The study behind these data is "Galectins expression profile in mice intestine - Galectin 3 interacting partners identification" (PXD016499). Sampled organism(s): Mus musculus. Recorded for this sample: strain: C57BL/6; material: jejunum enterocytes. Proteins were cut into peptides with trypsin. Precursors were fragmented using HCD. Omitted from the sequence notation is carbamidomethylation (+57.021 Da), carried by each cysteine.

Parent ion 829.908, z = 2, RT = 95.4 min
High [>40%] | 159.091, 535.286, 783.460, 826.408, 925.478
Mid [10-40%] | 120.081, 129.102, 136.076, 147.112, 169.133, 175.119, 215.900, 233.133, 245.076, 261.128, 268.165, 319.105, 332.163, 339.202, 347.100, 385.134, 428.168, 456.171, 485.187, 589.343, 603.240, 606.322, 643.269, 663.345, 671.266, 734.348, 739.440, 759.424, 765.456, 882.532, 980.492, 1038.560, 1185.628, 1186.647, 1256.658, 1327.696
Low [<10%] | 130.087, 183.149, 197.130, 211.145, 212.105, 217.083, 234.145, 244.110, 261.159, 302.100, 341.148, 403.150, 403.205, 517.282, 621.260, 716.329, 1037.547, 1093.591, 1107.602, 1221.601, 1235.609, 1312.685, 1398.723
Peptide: DEGTAFLVYGAPGFSK
Posterior probability: 0.99
Modifications: none; Elemental formula: C77H111N17O24; Calculated mass: 1657.7988 Da; Backbone bonds with an ion: 13 of 15; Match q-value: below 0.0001; Species: Mus musculus; Residues the ladder does not order: D1-E2, G13-F14
Assignments:
mz,ion
535.286,y5
826.408,y8
925.478,y9
663.345,y7
1038.560,y10
1256.658,y12
1185.628,y11
120.081,immonium F
129.102,y1-H2O
245.076,b2
385.134,b4-H2O
456.171,b5-H2O
136.076,immonium Y
606.322,y6
147.112,y1
734.348,b7
603.240,b6-H2O
716.329,b7-H2O
302.100,b3
261.159,int(FL)
1221.601,b12
234.145,y2
217.083,a2
517.282,y5-H2O
621.260,b6
403.150,b4
130.087,y1-NH3